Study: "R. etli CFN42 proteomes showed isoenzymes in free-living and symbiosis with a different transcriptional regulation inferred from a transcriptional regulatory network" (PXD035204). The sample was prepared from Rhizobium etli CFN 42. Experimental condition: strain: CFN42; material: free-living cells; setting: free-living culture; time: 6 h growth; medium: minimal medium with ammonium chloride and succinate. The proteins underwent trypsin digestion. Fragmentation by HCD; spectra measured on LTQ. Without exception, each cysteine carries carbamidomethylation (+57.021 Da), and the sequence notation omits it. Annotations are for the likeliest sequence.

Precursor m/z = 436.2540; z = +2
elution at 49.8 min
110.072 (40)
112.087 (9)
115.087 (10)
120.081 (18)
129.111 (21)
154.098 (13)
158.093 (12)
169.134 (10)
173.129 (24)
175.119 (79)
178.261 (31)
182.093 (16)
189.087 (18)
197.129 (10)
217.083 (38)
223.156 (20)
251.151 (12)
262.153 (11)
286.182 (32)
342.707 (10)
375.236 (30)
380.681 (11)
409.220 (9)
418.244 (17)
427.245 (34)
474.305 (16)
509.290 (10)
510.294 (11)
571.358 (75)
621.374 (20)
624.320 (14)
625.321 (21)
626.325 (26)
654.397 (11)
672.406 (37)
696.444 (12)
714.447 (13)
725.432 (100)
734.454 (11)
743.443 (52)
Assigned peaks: [(112.087, "Imm-R-NH3"), (158.093, "y1-NH3"), (169.134, "internal PV-CO"), (175.119, "y1"), (182.093, "b2-H2O"), (197.129, "internal PV"), (286.182, "y5^2"), (375.236, "y3"), (427.245, "p-H2O^2"), (474.305, "y4"), (571.358, "y5"), (654.397, "y6-H2O"), (672.406, "y6"), (725.432, "y7-H2O"), (743.443, "y7")]
Candidates, best first:
- QATPVSLR | confident, 99%
PTMs: none
Mass error: +1.3 ppm
Matched intensity: 54%
Bond coverage: 6 of 7
Protein's organism: Rhizobium etli
Measured neutral mass: 870.493 Da